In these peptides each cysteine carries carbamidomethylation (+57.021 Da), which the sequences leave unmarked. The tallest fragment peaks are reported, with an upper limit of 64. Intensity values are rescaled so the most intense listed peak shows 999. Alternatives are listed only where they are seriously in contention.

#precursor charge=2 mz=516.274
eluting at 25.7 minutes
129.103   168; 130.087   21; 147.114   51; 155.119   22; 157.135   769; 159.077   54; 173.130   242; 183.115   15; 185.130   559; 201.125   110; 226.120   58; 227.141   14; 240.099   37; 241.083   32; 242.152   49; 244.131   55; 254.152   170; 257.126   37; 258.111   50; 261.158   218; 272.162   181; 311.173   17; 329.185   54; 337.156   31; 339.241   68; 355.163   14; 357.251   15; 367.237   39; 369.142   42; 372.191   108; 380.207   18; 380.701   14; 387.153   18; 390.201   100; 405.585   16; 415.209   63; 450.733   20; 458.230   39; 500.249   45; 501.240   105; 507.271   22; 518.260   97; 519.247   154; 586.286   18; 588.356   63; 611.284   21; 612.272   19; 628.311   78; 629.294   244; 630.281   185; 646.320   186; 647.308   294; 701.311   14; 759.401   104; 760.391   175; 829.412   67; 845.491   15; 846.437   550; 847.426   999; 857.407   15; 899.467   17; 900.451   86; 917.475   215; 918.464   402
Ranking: {"LASLQ(deam)QENK": "low", "LASLQQ(deam)ENK": "very low", "LASLQQENK at M+1": "very low"}
Source protein: Coiled-coil domain-containing protein 6 (CCDC6, Q16204)
Peak identities for the first candidate: y7 847.43, a2 157.14, b2 185.13, y8 918.46, y5 647.31, y5-H2O 629.29, internal SL-CO 173.13, y2 261.16, y5-NH3 630.28, b3 272.16, y6 760.39, b3-H2O 254.15, y1-H2O 129.10, internal SL 201.13, y3-H2O 372.19, y4-NH3 501.24, y3 390.20, y4 518.26, y8-H2O 900.45, y7-H2O 829.41, y7-H2O²⁺ 415.21, y2-NH3 244.13, internal AS 159.08, y1 147.11, internal Q(deam)Q 258.11, y4-H2O 500.25, internal Q(deam)QE-H2O 369.14, internal SLQ(deam)Q 458.23, b4-H2O 367.24, prec-H2O²⁺ 507.27, y1-NH3 130.09, y8-H2O²⁺ 450.73, internal Q(deam)QE 387.15, internal SL-H2O 183.12, y6²⁺ 380.70

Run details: Organism(s): Homo sapiens. Proteins were digested with trypsin. Fragmentation = HCD.